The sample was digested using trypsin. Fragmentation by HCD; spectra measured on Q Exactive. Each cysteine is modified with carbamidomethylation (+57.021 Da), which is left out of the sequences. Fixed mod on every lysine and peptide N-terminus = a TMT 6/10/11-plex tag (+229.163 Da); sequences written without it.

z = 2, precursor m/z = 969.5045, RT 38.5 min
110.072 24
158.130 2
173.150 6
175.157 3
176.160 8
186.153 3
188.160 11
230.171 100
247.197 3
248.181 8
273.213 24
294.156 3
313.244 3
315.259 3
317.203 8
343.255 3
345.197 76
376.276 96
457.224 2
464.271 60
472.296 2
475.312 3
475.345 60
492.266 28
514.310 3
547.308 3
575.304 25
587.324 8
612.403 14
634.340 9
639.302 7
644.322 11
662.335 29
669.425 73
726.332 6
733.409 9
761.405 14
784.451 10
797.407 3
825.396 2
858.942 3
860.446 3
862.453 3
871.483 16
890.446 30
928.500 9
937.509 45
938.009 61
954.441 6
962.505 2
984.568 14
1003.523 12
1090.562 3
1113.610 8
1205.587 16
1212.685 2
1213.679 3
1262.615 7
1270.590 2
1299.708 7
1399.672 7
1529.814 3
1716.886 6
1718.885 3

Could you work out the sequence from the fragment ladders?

Neutral precursor mass: 1936.994 Da, from m/z 969.5045 at charge 2+.

With water plus a proton (19.018) as the starting point, the y ladder from the C-terminus reads:
y1 376.276: +357.258 = K(+229.16)
y2 475.345: +99.069 = V
y3 612.403: +137.058 = H
y4 669.425: +57.022 = G
y5 784.451: +115.026 = D
y6 871.483: +87.032 = S
y7 984.568: +113.085 = L/I
y8 1113.610: +129.042 = E
y9 1212.685: +99.075 = V
y10 1299.708: +87.023 = S
From the end of the y ladder to the whole peptide (MH+): 638.29 = a gap, not read here

b series read N-terminus first; origin at a proton (1.007):
b1 345.197: +344.190 = D with the terminal +229.16
b2 492.266: +147.069 = F
b3 639.302: +147.036 = M(+15.99)
b4 726.332: +87.030 = S
b5 825.396: +99.064 = V
b6 954.441: +129.045 = E

The match is DFM[Oxidation]SVELSDGHVK (calculated mass 1936.997 Da). The masses do not tell L from I, so that choice is not read from the ladders.

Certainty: near certain, 99%
Peak labels: 110.072 is immonium H, 230.171 is whole tag, 294.156 is int GHV, 317.203 is a1, 345.197 is b1, 376.276 is y1, 464.271 is a2, 475.345 is y2, 492.266 is b2, 575.304 is b3-CH4SO, 612.403 is y3, 639.302 is b3, 662.335 is b4-CH4SO, 669.425 is y4, 726.332 is b4, 761.405 is b5-CH4SO, 784.451 is y5, 797.407 is y12^2, 825.396 is b5, 871.483 is y6, 890.446 is b6-CH4SO, 937.509 is precursor-CH4SO^2, 938.009 is precursor-CH4SO^2 isotope, 954.441 is b6, 984.568 is y7, 1090.562 is b8-CH4SO, 1113.610 is y8, 1205.587 is b9-CH4SO, 1212.685 is y9, 1213.679 is y9 isotope, 1262.615 is b10-CH4SO, 1299.708 is y10, 1399.672 is b11-CH4SO, 1529.814 is y12-CH4SO